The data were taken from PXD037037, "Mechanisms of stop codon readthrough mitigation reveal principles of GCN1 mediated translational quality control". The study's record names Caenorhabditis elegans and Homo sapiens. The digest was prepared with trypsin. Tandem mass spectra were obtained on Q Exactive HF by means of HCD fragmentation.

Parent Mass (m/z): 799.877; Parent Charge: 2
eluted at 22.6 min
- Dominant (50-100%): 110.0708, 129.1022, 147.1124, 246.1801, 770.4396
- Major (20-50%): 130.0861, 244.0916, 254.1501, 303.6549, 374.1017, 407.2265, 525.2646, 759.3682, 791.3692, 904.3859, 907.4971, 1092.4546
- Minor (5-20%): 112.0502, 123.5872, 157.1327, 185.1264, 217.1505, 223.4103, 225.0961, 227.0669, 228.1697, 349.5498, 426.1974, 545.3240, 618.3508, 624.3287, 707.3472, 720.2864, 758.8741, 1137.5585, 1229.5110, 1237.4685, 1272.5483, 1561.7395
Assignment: QDM(+15.99)ATEHPQAEVVK
Certainty: very likely
Modified residues: oxidation on M3 | Formula: C66H107N19O25S | Backbone bonds with an ion: 6 of 13 | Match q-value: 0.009 | Organism: Homo sapiens | Observed mass: 1597.739 Da | Order not shown by the fragments: Q1-D2, M3-E6, P8-Q9, A10-V12
Interpreted peaks: H immonium (110.0708) | y1-H2O (129.1022) | y1-NH3 (130.0861) | y1 (147.1124) | b2-NH3 (227.0669) | y2-H2O (228.1697) | b2 (244.0916) | y2 (246.1801) | b3-NH3 (374.1017) | int(PQAE) (426.1974) | int(PQAEV) (525.2646) | y5 (545.3240) | int(PQAEVV) (624.3287) | y7 (770.4396) | precursor-NH3^2 (791.3692) | y8 (907.4971) | b11-NH3 (1237.4685)